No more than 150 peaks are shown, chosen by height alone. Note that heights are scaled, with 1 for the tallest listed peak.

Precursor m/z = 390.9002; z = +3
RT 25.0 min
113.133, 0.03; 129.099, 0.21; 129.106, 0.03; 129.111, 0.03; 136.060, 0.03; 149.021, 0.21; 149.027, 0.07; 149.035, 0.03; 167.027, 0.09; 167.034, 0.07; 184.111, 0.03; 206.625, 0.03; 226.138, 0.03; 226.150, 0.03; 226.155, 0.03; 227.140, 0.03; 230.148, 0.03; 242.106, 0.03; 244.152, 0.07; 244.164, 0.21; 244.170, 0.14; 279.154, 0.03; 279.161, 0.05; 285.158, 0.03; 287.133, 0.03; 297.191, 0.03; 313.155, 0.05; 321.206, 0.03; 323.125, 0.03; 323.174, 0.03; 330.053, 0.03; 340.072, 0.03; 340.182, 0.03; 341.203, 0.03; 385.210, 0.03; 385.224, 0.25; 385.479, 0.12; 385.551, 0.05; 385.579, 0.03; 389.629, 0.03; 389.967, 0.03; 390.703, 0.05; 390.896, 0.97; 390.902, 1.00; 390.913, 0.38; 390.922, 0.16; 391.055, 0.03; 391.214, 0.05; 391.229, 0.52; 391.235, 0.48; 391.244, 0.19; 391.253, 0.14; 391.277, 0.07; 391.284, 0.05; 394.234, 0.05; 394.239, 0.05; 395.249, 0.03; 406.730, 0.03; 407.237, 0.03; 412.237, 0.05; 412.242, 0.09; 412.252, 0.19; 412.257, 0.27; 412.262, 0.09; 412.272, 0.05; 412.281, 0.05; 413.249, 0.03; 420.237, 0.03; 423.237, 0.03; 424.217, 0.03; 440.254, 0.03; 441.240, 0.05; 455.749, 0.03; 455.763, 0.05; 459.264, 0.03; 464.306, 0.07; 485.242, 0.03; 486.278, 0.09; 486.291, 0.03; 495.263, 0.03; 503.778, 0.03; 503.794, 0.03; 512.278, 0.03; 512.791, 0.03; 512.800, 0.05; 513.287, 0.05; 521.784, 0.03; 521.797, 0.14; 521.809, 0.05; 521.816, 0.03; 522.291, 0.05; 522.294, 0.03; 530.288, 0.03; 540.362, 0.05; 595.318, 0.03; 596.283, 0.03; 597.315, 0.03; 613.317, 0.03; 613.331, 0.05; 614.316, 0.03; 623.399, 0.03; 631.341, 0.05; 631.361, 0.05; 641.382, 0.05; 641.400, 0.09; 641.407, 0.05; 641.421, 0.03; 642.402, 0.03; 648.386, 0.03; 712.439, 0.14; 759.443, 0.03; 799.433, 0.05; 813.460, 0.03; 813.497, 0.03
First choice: KAGTTATKPAPK - secure, 99%
PTMs: none | Elemental formula: C51H91N15O16 | Mass error: +1.7 ppm | Backbone bonds with an ion: 9 of 11 | Protein match: Chlorophyll a-b binding protein CP29 (Lhcb4, Q93WD2) | Protein positions: 14-25 | Taxon: Chlamydomonas reinhardtii | Precursor neutral mass: 1169.679 Da | Stretches of unproven order: G3-T4, P9-A10
Assignments: 390.902 prec+++, 412.257 y4, 385.224 prec-NH3+++, 244.164 y2, 521.797 y11++, 712.439 y7, 486.278 y10++, 641.400 y6, 441.240 b5-H2O, 513.287 y11-NH3++, 540.362 y5, 613.331 b7-H2O, 631.341 b7, 226.155 y2-H2O, 227.140 y2-NH3, 297.191 y3-H2O, 321.206 y6++, 407.237 y8++, 420.237 b9-NH3++, 455.749 b10-NH3++, 459.264 b5, 503.794 b11-H2O++, 512.278 b6-H2O, 512.791 b11++, 530.288 b6, 614.316 b7-NH3, 623.399 y6-H2O, 642.402 y6 isotope, 759.443 b8, 813.497 y8

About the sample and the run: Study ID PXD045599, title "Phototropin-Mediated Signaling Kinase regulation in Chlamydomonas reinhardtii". Sample organism: Chlamydomonas reinhardtii. Digestion was done with trypsin. Instrument used: TripleTOF 5600.